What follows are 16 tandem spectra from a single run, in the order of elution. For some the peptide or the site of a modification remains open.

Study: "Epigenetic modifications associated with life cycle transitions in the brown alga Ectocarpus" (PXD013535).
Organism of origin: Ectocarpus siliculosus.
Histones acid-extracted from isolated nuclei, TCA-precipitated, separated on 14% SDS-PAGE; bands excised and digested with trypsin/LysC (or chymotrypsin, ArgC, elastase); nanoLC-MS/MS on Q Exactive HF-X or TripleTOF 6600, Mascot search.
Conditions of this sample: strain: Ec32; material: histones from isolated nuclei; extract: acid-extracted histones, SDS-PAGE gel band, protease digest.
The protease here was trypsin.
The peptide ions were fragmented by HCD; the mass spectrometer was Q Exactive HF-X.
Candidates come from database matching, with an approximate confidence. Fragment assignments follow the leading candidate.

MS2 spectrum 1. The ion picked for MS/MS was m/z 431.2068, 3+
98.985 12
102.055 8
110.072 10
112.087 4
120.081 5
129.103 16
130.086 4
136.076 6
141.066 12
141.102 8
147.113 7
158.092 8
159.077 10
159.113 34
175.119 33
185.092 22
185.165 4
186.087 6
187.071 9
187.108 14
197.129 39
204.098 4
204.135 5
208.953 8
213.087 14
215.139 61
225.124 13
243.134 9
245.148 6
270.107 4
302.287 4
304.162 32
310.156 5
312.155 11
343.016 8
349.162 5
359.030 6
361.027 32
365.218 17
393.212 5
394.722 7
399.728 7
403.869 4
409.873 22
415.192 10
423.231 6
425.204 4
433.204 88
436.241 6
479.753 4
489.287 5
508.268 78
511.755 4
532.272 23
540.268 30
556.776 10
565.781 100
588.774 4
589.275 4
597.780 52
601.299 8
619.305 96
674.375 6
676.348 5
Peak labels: y11-CH4SO++ = 565.781 | y10-CH4SO++ = 508.268 | y11++ = 597.780 | y1 = 175.119 | y10++ = 540.268 | a2 = 185.092 | precursor-CH4SO+++ = 409.873 | b2 = 213.087 | y5-NH3 = 601.299 | imm(E) = 102.055 | y1-NH3 = 158.092 | y7++ = 394.722 | y4++ = 245.148 | y4 = 489.287 | y11-NH3++ = 589.275 | y11-H2O++ = 588.774 | imm(R-NH3) = 112.087 | precursor-H2O+++ = 425.204 | y9++ = 511.755 | b3 = 270.107 | y9-CH4SO++ = 479.753
Sequence: PDGSM(ox)GLEASRR
P(correct): 0.99
Precursor error: -0.1 ppm
Protein match: Voltage dependent anion channel (VDAC, D8LG27)
Taxon: Ectocarpus siliculosus

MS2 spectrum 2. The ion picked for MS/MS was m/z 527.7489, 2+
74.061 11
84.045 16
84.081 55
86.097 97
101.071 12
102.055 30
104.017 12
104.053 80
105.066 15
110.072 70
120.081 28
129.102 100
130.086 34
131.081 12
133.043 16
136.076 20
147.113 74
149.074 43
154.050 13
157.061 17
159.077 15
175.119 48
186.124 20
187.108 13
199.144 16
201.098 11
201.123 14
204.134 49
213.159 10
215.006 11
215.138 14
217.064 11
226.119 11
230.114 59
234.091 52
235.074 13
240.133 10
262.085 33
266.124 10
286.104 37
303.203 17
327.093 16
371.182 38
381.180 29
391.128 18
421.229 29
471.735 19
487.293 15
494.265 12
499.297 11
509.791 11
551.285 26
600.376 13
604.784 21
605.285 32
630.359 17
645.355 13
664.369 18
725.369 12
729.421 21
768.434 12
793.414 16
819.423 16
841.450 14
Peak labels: y1-H2O = 129.102 | imm(L/I) = 86.097 | imm(M) = 104.053 | y1 = 147.113 | imm(K-NH3) = 84.081 | a2 = 234.091 | y1-NH3 = 130.086 | b2 = 262.085 | imm(E) = 102.055 | y3 = 381.180 | y5 = 551.285 | y6 = 664.369 | b3 = 391.128 | y7 = 793.414 | imm(E-H2O) = 84.045 | y6-CH4SO = 600.376 | y4 = 494.265
Sequence: SC(pam)ELGISM(ox)K
P(correct): 0.70

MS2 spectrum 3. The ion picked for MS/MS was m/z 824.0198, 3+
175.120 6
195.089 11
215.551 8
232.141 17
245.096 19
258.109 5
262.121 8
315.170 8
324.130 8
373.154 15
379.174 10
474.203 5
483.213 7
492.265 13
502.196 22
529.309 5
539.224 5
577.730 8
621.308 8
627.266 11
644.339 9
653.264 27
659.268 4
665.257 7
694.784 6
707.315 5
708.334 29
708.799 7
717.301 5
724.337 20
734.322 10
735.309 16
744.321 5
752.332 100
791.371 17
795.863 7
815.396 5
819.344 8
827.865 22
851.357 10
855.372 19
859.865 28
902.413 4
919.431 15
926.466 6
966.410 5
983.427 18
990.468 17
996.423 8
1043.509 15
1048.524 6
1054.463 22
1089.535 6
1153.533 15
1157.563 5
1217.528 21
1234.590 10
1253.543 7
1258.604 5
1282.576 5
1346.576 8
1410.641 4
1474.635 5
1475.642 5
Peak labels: b8 = 752.332 | y14++ = 859.865 | b7 = 653.264 | y9 = 1054.463 | y14-CH4SO++ = 827.865 | int PM(ox)QE = 502.196 | y10 = 1217.528 | y6 = 724.337 | y7 = 855.372 | int PM(ox) = 245.096 | y8 = 983.427 | y2 = 232.141 | b8-NH3 = 735.309 | int PM(ox)Q = 373.154 | b12++ = 627.266 | b2 = 195.089 | y14-NH3++ = 851.357 | b8-H2O = 734.322 | y11 = 1346.576 | b3 = 324.130 | b10 = 996.423 | int PM(ox)QEY = 665.257 | y8-H2O++ = 483.213 | b12 = 1253.543 | b13++ = 708.799 | y1 = 175.120 | y16++ = 966.410 | b6 = 539.224 | b14++ = 744.321 | y6-NH3 = 707.315 | y12 iso1 = 1475.642 | int QE = 258.109 | y12 = 1474.635
Sequence: GHEGSANVPM(ox)QEYAQMSELM(diox)GR
P(correct): 0.80
Other contenders: GHEGSANVP(ox)MQEYAQMSELM(diox)GR (0.05)
Too few site-determining ions to place the modification firmly.
Protein match: Acyl-CoA dehydrogenase (Esi_0223_0017, D7FRX3)
Taxon: Ectocarpus siliculosus

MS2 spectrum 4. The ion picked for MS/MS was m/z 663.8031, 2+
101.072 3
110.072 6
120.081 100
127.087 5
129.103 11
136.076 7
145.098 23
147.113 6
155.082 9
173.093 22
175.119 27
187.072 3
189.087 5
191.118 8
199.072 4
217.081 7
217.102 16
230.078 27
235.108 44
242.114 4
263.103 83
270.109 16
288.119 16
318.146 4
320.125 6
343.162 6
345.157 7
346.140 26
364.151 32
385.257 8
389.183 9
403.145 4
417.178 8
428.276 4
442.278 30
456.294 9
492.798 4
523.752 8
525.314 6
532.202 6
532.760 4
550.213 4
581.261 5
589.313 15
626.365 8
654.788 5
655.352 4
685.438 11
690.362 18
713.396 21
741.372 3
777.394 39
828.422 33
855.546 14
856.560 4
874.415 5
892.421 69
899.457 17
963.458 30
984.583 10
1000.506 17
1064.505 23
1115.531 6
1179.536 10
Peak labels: imm(F) = 120.081 | b2 = 263.103 | y8 = 892.421 | a2 = 235.108 | y7 = 777.394 | y8-CH4SO = 828.422 | b3 = 364.151 | y4 = 442.278 | y9 = 963.458 | y1 = 175.119 | b3-H2O = 346.140 | y10 = 1064.505 | int TA-CO = 145.098 | int TA = 173.093 | y7-CH4SO = 713.396 | y6 = 690.362 | y9-CH4SO = 899.457 | y10-CH4SO = 1000.506 | int DTA = 288.119 | int DTA-H2O = 270.109 | y5 = 589.313 | y11 = 1179.536 | int GP = 155.082 | b4-H2O = 417.178 | y10-H2O++ = 523.752 | y6-CH4SO = 626.365 | y3 = 385.257 | int DT = 217.081 | y11-CH4SO = 1115.531 | y5-CH4SO = 525.314 | b5-H2O = 532.202 | int GP-CO = 127.087 | y8-H2O = 874.415 | y11-H2O++ = 581.261 | int ST = 189.087 | int DT-H2O = 199.072 | y10++ = 532.760 | int DTAD = 403.145 | b5 = 550.213 | int AD = 187.072
Sequence: FDTADSTM(ox)GPLR
P(correct): 0.99
Precursor error: -0.4 ppm
Protein match: Adhesin domain-containing protein (Esi_0024_0144, D8LJ91)
Taxon: Ectocarpus siliculosus

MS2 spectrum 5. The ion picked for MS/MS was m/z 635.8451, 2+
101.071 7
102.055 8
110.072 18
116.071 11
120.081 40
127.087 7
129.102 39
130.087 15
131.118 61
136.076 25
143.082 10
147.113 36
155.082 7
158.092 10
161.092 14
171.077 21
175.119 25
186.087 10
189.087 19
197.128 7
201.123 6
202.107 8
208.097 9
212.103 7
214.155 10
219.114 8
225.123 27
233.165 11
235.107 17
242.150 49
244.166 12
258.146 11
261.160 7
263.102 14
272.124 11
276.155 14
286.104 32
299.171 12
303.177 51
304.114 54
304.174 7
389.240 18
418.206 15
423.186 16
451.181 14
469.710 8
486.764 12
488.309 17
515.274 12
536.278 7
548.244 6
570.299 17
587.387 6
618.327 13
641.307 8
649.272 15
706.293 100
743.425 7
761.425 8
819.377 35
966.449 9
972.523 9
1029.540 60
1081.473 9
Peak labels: y9 = 1029.540 | b2 = 242.150 | y1-H2O = 129.102 | y1 = 147.113 | b2-NH3 = 225.123 | y3 = 389.240 | y10-H2O++ = 570.299 | y4 = 488.309 | y1-NH3 = 130.087 | y2 = 276.155 | y8++ = 486.764 | b3 = 299.171 | y9++ = 515.274 | y2-H2O = 258.146 | a2 = 214.155 | y8 = 972.523 | imm(E) = 102.055 | y6 = 761.425 | imm(Q) = 101.071
Sequence: LQGPNC(pam)VVLEK
P(correct): 0.75

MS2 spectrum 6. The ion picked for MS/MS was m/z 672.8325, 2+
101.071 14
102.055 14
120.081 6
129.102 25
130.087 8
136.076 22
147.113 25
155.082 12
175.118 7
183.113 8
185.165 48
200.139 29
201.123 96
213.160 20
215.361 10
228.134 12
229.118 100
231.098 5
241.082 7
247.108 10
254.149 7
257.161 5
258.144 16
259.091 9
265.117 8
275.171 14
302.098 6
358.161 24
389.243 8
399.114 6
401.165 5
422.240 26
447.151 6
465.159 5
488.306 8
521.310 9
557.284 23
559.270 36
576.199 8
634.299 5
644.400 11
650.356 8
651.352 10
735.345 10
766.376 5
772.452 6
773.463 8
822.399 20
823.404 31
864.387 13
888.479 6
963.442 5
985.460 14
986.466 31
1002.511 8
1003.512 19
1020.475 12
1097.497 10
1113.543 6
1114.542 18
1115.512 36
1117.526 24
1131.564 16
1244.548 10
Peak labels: no ion series assigned
Sequence: not identified

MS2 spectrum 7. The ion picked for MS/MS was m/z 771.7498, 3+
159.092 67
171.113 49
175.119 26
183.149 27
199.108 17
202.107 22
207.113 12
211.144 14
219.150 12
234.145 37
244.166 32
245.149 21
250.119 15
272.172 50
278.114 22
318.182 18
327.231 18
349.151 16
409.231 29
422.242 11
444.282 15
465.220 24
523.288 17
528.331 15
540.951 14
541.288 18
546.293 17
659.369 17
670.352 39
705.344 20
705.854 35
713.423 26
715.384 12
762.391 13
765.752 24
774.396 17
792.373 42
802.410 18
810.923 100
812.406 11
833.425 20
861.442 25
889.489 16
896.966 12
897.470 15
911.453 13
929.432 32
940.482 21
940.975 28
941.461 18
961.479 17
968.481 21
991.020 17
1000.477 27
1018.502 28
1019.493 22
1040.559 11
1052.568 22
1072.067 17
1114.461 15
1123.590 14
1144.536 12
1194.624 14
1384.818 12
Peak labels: imm(W) = 159.092 | b2 = 171.113 | y8 = 792.373 | y2 = 234.145 | y9 = 929.432 | y10 = 1000.477 | precursor-H2O+++ = 765.752 | y9++ = 465.220 | y7 = 705.344 | b3 = 318.182 | b19++ = 991.020 | y20++ = 1072.067 | b13 = 1384.818 | b20++ = 1040.559
Sequence: AVFIGRPVLW(kyn)GLAHSGEEGVSK
P(correct): 0.30

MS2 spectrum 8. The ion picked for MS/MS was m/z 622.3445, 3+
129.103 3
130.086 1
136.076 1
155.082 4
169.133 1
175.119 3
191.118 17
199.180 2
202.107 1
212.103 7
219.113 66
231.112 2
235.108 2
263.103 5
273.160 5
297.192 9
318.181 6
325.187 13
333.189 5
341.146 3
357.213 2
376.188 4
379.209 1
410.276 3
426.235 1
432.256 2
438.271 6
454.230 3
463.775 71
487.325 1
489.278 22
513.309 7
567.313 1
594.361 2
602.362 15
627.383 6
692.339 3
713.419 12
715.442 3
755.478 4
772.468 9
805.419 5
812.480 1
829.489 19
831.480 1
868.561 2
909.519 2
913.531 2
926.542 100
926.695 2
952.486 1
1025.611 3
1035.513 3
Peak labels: y6 = 713.419 | b8 = 805.419 | y1-H2O = 129.103 | b7 = 692.339 | b10-H2O = 1035.513 | y6++ = 357.213 | y8 = 913.531 | b4 = 379.209 | b9 = 952.486 | y1-NH3 = 130.086 | y7 = 812.480 | y4 = 487.325
Sequence: GIAHP(ox)EAIFTVPENILK
P(correct): 0.35

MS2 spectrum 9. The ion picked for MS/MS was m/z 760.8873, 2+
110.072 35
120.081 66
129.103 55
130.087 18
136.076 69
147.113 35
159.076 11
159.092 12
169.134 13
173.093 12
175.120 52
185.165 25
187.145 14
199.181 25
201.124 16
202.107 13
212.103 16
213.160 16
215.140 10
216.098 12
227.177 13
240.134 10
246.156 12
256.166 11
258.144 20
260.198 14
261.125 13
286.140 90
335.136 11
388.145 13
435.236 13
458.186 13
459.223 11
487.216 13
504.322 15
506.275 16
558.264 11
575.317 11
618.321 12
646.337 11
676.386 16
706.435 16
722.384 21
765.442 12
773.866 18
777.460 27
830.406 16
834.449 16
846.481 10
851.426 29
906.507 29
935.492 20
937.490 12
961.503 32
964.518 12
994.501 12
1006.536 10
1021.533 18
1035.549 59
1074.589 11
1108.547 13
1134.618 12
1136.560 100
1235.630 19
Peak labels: y10 = 1136.560 | b3 = 286.140 | imm(F) = 120.081 | y1 = 175.120 | y7 = 851.426 | y6 = 722.384 | a3 = 258.144 | y11 = 1235.630 | y9 = 1021.533 | y8 = 964.518 | y2 = 246.156 | y11++ = 618.321 | y5 = 575.317
Sequence: GDIVN(deam)GLEFTEVAR
P(correct): 0.90
Precursor error: +5.4 ppm
Protein match: Phospho-2-dehydro-3-deoxyheptonate aldolase (Esi_0145_0051, D8LFA5)
Taxon: Ectocarpus siliculosus

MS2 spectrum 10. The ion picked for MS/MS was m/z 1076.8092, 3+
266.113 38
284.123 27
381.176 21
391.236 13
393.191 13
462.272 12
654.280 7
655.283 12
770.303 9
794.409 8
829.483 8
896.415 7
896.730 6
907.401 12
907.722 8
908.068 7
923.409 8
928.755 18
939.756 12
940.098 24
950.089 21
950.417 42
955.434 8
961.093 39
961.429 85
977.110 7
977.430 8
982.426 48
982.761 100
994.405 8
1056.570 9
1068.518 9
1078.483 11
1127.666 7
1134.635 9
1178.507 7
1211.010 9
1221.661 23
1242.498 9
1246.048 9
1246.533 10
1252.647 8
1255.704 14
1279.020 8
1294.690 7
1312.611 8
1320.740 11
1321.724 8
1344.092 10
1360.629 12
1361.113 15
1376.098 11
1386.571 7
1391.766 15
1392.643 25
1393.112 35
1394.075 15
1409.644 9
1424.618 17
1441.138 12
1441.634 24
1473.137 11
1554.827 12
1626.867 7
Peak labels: y26+++ iso1 = 982.761 | y26+++ = 982.426 | b3-H2O = 266.113 | b3 = 284.123 | y26-CH4SO++ iso1 = 1441.634 | b4 = 381.176 | y25++ = 1424.618 | b25++ = 1361.113 | y3 = 393.191 | y5 = 655.283 | y26-CH4SO++ = 1441.138 | y26++ = 1473.137 | y24++ = 1376.098 | y24-CH4SO++ = 1344.092 | y21++ = 1242.498 | y6 = 770.303 | y8 = 994.405
Sequence: DPAPPPVAYLQNSGGIFM(diox)DMTSHDFDM(ox)AR
P(correct): 0.20
Other contenders: DPAPPPVAYLQNSGGIFMDM(diox)TSHDFDM(ox)AR (0.15)
Too few site-determining ions to place the modification firmly.

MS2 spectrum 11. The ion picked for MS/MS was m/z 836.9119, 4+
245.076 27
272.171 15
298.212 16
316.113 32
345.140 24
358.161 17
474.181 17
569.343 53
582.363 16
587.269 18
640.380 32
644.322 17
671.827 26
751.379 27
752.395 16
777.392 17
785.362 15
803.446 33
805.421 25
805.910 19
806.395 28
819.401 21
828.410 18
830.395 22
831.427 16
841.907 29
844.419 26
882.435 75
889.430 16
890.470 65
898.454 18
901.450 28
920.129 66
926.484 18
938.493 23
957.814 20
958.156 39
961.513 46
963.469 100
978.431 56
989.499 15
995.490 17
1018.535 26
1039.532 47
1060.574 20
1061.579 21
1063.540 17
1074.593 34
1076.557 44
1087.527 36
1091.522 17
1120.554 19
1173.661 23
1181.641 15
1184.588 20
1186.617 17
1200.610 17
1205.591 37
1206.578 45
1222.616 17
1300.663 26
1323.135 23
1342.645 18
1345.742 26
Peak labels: y7 = 963.469 | y23+++ = 882.435 | y24+++ = 920.129 | y15++ = 890.470 | y8 = 1076.557 | y25+++ iso1 = 958.156 | y9 = 1205.591 | int ADE = 316.113 | y5 = 751.379 | y10++ = 671.827 | y13++ = 805.421 | b4 = 345.140 | y23++ = 1323.135 | y25+++ = 957.814 | b6 = 587.269 | y10 = 1342.645 | int DEI = 358.161 | b5 = 474.181
Sequence: ASADEIIN(deam)DQDHALAAVGPIHELPDYNWIR
P(correct): 0.25
Other contenders: ASADEIINDQ(deam)DHALAAVGPIHELPDYNWIR (0.15)
Too few site-determining ions to place the modification firmly.

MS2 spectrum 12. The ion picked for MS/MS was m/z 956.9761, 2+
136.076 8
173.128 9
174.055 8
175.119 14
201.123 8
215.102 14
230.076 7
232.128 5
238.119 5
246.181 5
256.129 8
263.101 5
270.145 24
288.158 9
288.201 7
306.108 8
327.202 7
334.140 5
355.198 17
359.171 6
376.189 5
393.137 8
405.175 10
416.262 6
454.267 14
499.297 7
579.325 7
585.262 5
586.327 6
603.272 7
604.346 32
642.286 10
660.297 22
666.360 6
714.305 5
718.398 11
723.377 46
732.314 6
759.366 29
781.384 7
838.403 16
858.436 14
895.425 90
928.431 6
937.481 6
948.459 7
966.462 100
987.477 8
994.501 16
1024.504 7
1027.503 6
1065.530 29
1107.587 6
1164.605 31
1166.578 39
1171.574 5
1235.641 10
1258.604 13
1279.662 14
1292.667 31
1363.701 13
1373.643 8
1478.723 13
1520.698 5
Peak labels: y5 = 604.346 | y10 = 1164.605 | y12 = 1292.667 | b3-H2O = 270.145 | b7-H2O = 660.297 | y8 = 994.501 | y13 = 1363.701 | y14 = 1478.723 | y11 = 1235.641 | b3 = 288.158 | b6-H2O = 603.272 | precursor-NH3++ = 948.459 | y9 = 1107.587 | int PNF = 359.171 | int FDA = 334.140 | y2 = 246.181 | int IFD = 376.189 | b15 = 1520.698
Sequence: SSIFDAGAGIM(diox)LNPNFVK
P(correct): 0.90
Precursor error: -1.3 ppm
Protein match: Glyceraldehyde-3-phosphate dehydrogenase (GAP, D7FSU9)
Taxon: Ectocarpus siliculosus

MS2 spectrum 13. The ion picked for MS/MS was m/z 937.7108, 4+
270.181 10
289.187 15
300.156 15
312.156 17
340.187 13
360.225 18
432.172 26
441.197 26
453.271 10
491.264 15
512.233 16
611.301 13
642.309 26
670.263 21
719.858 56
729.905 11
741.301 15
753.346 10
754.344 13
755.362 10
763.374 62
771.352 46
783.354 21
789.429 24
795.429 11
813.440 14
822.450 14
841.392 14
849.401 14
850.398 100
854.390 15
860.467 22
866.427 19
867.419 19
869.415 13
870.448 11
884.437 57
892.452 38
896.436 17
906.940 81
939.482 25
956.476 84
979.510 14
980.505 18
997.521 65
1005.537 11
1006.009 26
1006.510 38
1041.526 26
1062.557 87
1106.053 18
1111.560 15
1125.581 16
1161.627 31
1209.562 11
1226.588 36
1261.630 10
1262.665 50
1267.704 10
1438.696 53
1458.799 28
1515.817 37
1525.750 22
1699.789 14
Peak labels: y16++ = 850.398 | y18++ = 956.476 | y17++ = 906.940 | b9 = 997.521 | y15++ = 763.374 | b8 = 884.437 | y14++ = 719.858 | b7 = 771.352 | y19++ iso1 = 1006.510 | b11 = 1226.588 | y20++ = 1041.526 | b6 = 642.309 | y19++ = 1006.009 | b4 = 432.172 | int PDVE = 441.197 | y8 = 789.429 | y15 = 1525.750 | y9 = 860.467 | b8-H2O = 866.427 | y21++ = 1106.053 | y4 = 360.225 | int PDV = 312.156 | y11 = 1125.581 | int PDVEA = 512.233 | b10 = 1111.560 | y3 = 289.187 | y5 = 491.264 | int VEA = 300.156 | y16-H2O++ = 841.392 | y16 = 1699.789 | b9-H2O = 979.510 | int PIE = 340.187 | int PDVEAV = 611.301 | b11-NH3 = 1209.562 | int PIEL = 453.271 | b7-H2O = 753.346 | y24++ = 1261.630 | int AVV = 270.181
Sequence: TTNDPIELINDPDVEAVVIC(pam)SPTDQHAGQIMAAAK
P(correct): 0.90
Precursor error: +0.3 ppm
Protein match: Inositol 2-dehydrogenase (Esi_0022_0162, D8LIK6)
Taxon: Ectocarpus siliculosus

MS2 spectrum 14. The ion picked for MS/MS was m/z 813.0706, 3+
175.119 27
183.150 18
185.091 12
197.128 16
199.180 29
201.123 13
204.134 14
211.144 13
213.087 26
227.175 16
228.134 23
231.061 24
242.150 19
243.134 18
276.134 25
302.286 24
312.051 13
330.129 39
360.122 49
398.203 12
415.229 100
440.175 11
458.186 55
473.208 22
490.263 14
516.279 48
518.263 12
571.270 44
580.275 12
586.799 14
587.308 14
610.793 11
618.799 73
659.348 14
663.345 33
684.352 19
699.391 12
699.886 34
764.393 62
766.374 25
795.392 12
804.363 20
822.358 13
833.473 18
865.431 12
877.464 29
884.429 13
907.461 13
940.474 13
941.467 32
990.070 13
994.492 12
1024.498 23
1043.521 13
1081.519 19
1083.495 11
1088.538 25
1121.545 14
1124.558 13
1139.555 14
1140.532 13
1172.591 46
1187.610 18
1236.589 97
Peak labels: y4 = 415.229 | y11 = 1236.589 | y11++ = 618.799 | y7 = 764.393 | b4 = 458.186 | int PDM(ox) = 360.122 | y5 = 516.279 | y11-CH4SO = 1172.591 | b5 = 571.270 | b3 = 330.129 | y6 = 663.345 | b9 = 941.467 | y8 = 877.464 | int IL-CO = 199.180 | int PD = 213.087 | int AGF = 276.134 | b10 = 1088.538 | b2 = 231.061 | y9 = 1024.498 | int VQ = 228.134 | int LPDM(ox) = 473.208 | int QI = 242.150 | b6 = 684.352 | int LP-CO = 183.150 | int LE = 243.134 | int IL = 227.175 | y10-H2O = 1121.545 | y2 = 204.134 | y10 = 1139.555 | y11-CH4SO++ = 586.799 | b8 = 884.429 | int LP = 211.144 | int PD-CO = 185.091 | b7-H2O = 795.392 | y4-NH3 = 398.203 | b4-H2O = 440.175
Sequence: DDVQILEAGFLPDM(ox)ITFTPNGK
P(correct): 0.98
Precursor error: +0.7 ppm
Protein match: Alkaline phosphatase (Esi_0016_0048, D7FLI4)
Taxon: Ectocarpus siliculosus

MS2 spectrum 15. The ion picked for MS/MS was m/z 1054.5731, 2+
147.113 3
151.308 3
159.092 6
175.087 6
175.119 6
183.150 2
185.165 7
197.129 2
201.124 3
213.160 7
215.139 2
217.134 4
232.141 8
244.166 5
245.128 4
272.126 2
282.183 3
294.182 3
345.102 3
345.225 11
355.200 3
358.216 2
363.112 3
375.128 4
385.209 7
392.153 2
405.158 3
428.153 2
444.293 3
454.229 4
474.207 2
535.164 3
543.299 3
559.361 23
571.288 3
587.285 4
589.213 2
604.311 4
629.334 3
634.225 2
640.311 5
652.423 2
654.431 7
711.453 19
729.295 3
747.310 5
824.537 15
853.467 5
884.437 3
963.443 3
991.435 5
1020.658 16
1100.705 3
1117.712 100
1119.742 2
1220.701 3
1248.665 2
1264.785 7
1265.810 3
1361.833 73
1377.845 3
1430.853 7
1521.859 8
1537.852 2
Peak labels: y11 = 1117.712 | y13 = 1361.833 | y11++ = 559.361 | y7 = 711.453 | y10 = 1020.658 | y8 = 824.537 | y3 = 345.225 | y2 = 232.141 | y14 = 1521.859 | y12 = 1264.785 | a2 = 185.165 | b2 = 213.160 | b4 = 385.209 | y6 = 654.431 | y1 = 175.119 | imm(W) = 159.092 | b6 = 747.310 | b8 = 991.435 | int GDW(ox) = 375.128 | b5 = 587.285 | int PF-CO = 217.134 | int PF = 245.128 | int C(cam)PF = 405.158 | y4 = 444.293 | int GDW(ox)C(cam) = 535.164 | int W(ox)C(cam) = 363.112 | a8 = 963.443 | int PPV = 294.182 | int VGD = 272.126 | int PV = 197.129
Sequence: LVGDW(ox)C(cam)PFPPVLGPLVLGR
P(correct): 0.75

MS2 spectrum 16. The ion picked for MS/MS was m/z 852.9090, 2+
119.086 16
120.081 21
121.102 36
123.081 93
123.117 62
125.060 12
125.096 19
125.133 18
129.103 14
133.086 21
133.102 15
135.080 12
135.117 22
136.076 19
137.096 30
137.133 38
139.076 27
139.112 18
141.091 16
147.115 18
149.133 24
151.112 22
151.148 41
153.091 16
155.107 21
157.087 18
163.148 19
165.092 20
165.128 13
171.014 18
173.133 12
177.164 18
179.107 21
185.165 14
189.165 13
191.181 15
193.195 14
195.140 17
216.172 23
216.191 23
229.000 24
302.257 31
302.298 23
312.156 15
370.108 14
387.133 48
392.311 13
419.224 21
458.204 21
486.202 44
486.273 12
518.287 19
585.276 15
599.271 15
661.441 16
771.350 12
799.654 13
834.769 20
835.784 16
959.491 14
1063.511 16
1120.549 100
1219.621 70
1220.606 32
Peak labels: no ion series assigned
Sequence: none found